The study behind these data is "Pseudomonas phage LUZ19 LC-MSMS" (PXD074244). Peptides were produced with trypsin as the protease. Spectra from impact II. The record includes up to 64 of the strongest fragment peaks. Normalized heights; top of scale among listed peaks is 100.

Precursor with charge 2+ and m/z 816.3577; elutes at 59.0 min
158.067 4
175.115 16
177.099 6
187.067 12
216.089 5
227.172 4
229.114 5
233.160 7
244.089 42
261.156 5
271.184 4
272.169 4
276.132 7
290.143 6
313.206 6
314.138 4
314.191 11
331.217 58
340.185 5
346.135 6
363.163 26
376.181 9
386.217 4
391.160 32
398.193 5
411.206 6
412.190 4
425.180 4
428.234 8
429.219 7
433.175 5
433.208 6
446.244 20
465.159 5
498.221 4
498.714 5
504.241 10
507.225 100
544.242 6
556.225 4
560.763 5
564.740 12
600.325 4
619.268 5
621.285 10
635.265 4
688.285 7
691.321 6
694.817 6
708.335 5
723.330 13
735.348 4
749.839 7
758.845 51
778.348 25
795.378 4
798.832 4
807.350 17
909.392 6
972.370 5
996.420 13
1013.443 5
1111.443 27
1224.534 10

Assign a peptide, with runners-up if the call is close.
DAGFLDSMSFDDRR
Est. probability: 99%
Alternatives: nothing close

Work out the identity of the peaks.
507.225 -> y8 2+, 331.217 -> y2, 758.845 -> y13 2+, 244.089 -> b3, 391.160 -> b4, 1111.443 -> y9-NH3, 363.163 -> a4, 778.348 -> y6-NH3, 446.244 -> y3, 807.350 -> parent-H2O 2+, 996.420 -> y8-NH3, 723.330 -> y12 2+, 564.740 -> y9 2+, 314.191 -> y2-NH3, 1224.534 -> y10-NH3, 621.285 -> y10 2+, 504.241 -> b5, 428.234 -> y3-H2O, 749.839 -> y13-H2O 2+, 429.219 -> y3-NH3, 276.132 -> int(AGF), 688.285 -> b7-H2O, 909.392 -> y7-NH3, 694.817 -> y11 2+, 313.206 -> y2-H2O, 544.242 -> y4-NH3, 433.208 -> int(GFLD), 691.321 -> y5-NH3, 1013.443 -> y8, 708.335 -> y5, 465.159 -> int(SFDD), 619.268 -> b6, 498.714 -> y8-NH3 2+, 261.156 -> int(FL), 795.378 -> y6, 556.225 -> y9-NH3 2+, 498.221 -> y8-H2O 2+

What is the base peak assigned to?
m/z 507.225 is identified as y8 2+, representing the last 8 residues (SMSFDDRR), charge 2+.